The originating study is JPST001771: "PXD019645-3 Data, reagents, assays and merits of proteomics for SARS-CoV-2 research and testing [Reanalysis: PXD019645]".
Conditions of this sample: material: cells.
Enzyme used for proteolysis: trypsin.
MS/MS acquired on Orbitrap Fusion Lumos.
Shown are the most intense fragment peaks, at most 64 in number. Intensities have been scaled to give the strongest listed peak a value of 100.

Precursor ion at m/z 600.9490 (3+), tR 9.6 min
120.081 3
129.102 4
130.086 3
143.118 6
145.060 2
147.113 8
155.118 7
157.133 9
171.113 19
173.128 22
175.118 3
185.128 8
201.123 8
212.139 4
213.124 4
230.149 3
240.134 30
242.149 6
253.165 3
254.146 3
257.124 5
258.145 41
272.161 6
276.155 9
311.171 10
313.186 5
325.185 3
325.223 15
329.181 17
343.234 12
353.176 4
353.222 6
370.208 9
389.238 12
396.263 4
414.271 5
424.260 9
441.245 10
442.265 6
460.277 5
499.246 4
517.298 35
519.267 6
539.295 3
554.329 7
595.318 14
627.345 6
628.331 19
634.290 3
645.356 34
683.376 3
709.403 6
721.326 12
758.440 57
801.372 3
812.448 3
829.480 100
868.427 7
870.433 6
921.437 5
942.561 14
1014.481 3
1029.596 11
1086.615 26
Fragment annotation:
721.326,y6
519.267,y4
921.437,y8
634.290,y5
175.118,y1
Sequence: GPMHSQLESLSDSWAR, 90%
Modifications: none; Chemical formula: C76H117N23O26S; Monoisotopic mass: 1799.8261 Da; Mass error: -0.5 ppm; Share of listed intensity explained: 4%; Bond coverage: 5 of 15; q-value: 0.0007; Observed mass: 1799.825 Da; Stretches of unproven order: G1-E8, S9-L10, S13-A15